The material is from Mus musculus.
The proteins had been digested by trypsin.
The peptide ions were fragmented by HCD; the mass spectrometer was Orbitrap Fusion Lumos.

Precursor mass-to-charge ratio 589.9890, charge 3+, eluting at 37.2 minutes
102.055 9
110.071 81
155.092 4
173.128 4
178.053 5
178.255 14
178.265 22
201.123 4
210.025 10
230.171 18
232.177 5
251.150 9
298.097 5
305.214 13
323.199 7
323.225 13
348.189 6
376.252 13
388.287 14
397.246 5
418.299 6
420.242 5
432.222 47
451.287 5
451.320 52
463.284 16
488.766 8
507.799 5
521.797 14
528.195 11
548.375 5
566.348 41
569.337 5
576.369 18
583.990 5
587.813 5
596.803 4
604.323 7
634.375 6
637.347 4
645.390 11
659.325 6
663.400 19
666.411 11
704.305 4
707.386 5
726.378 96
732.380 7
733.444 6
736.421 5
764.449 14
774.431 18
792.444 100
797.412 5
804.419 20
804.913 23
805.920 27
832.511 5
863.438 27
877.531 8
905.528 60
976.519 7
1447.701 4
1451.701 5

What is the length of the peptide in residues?
A total of 10 residues.

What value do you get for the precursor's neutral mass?
Neutral mass = 3 × (m/z − 1.00728) = 1766.945 Da.

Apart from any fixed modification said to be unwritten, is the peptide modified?
Yes; a TMTpro tag on the N-terminus, carbamidomethylation on C8 and a TMTpro tag on K10.

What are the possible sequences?
[+304.2071]-ASLSELHC[+57.0215]DK[+304.2071]
Reliability: 99%

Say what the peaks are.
[(792.44, "b5+"), (726.38, "y3+"), (110.07, "imm(H)"), (905.53, "b6+"), (451.32, "y1+"), (432.22, "y4++"), (566.35, "y2+"), (863.44, "y4+"), (663.40, "b4+"), (576.37, "b3+"), (774.43, "b5-H2O+"), (463.28, "b2+"), (521.80, "b7++"), (764.45, "a5+"), (376.25, "b1+"), (305.21, "cleaved tag"), (645.39, "b4-H2O+"), (251.15, "int(LH)"), (102.06, "imm(E)"), (877.53, "a6+"), (488.77, "y5++"), (976.52, "y5+"), (659.33, "b9++"), (583.99, "precursor-H2O+++"), (298.10, "int(HC[+57.0215])"), (548.38, "a3+"), (173.13, "int(SL-CO)"), (201.12, "int(SL)"), (596.80, "y7++")]

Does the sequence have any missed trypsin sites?
There are none.